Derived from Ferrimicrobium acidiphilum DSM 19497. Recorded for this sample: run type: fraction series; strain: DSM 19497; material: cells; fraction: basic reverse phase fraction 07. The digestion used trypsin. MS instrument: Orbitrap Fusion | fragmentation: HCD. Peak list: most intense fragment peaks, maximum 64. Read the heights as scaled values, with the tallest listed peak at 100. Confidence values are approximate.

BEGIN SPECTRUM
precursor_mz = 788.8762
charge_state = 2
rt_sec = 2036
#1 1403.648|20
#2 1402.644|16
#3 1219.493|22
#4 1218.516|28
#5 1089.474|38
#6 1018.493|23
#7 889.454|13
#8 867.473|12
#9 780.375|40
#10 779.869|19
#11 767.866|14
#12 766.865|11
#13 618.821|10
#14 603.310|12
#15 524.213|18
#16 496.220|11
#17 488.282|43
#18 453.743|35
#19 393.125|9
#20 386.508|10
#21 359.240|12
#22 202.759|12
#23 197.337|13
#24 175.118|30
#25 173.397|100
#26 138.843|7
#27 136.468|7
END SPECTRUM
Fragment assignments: 175.118 y1 +R, 359.240 y3 +LA, 488.282 y4 +E, 603.310 y5 +D, 453.743 y7++ +FR, 1089.474 b9, 1218.516 b10 +E, 1402.644 b12 +LA, 889.454 y7-NH3, 1018.493 y8-NH3, 524.213 b5-H2O, 779.869 precursor-H2O++, 780.375 precursor-NH3++, 1403.648 b12 isotope
Best match: C[Pyro-carbamidomethyl]PTSIEFRDELAR
Confidence: outside chance, 35%
Competing matches: anything else (favoured, 65%)
Observed mass: 1575.738 Da